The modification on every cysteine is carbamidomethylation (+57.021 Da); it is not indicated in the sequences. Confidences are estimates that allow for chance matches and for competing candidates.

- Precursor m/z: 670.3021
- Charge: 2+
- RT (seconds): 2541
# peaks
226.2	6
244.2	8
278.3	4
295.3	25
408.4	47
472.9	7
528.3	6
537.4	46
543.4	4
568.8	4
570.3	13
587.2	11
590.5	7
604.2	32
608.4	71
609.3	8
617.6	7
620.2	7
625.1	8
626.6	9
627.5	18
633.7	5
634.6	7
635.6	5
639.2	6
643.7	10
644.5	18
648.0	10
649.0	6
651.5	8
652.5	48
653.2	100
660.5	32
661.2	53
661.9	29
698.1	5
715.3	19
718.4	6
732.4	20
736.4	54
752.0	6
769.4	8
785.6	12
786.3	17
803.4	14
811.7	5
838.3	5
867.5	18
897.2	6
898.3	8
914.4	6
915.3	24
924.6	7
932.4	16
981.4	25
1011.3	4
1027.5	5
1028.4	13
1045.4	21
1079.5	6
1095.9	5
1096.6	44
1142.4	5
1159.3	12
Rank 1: DQDNMQAELNR(+6.02) 0.99
Modifications: a heavy SILAC label on R11
Formula: C45[13C]6H84N18O22S
Taxon: Mus musculus
Measured neutral mass: 1338.590 Da
Explained peaks:
- b2-H2O, 226.2
- b2, 244.2
- y2-NH3, 278.3
- y2, 295.3
- y3, 408.4
- y4, 537.4
- b5-NH3, 587.2
- b5, 604.2
- y5, 608.4
- y5 13C, 609.3
- precursor-H2O++, 661.2
- b6-NH3, 715.3
- y6-H2O, 718.4
- b6, 732.4
- y6, 736.4
- b7-NH3, 786.3
- b7, 803.4
- y7, 867.5
- b8-H2O, 914.4
- b8-NH3, 915.3
- b8, 932.4
- y8, 981.4
- b9-H2O, 1027.5
- b9-NH3, 1028.4
- b9, 1045.4
- y9-NH3, 1079.5
- y9, 1096.6
- b10-NH3, 1142.4

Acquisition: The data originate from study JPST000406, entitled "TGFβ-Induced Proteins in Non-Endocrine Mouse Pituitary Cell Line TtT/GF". The sample was sourced from Mus musculus. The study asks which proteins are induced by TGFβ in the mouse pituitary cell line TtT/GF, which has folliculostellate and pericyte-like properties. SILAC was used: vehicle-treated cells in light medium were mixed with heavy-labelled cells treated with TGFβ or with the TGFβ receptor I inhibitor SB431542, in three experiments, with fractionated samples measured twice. Sample conditions: strain: TtT/GF; material: cultured cells; silac mix: vehicle (light) and TGFβ (heavy); fraction: fraction 1. For digestion, trypsin was used. Tandem mass spectra were obtained on LTQ Orbitrap. Fragment tolerance: 0.5 m/z.